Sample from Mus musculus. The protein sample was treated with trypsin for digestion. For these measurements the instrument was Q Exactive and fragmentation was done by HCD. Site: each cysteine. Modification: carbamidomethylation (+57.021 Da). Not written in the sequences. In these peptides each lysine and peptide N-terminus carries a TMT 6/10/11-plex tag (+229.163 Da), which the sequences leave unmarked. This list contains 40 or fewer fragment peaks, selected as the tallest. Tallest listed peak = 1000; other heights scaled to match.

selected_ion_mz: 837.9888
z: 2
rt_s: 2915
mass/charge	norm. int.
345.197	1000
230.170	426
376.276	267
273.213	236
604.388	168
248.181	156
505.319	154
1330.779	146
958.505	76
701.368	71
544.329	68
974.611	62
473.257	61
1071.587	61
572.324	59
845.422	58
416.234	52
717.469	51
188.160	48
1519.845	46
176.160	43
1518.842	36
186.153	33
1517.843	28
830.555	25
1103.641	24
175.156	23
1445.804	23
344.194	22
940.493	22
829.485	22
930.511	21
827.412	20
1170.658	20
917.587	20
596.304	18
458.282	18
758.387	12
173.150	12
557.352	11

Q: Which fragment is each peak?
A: 376.276 = y1 +K, 505.319 = y2 +E, 604.388 = y3 +V, 717.469 = y4 +I, 830.555 = y5 +L, 917.587 = y6 +S, 974.611 = y7 +G, 1330.779 = y11, 345.197 = b1 +N[+0.9840], 416.234 = b2 +A, 473.257 = b3 +G, 572.324 = b4 +V, 701.368 = b5 +E, 758.387 = b6 +G, 845.422 = b7 +S, 958.505 = b8 +L, 1071.587 = b9 +I, 1170.658 = b10 +V, 827.412 = b7-H2O, 940.493 = b8-H2O, 544.329 = a4, 930.511 = a8, 230.170 = intact tag

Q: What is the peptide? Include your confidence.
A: N[+0.9840]AGVEGSLIVEK [99%]

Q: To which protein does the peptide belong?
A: 60 kDa heat shock protein, mitochondrial (Hspd1, P63038), residues 482 to 493.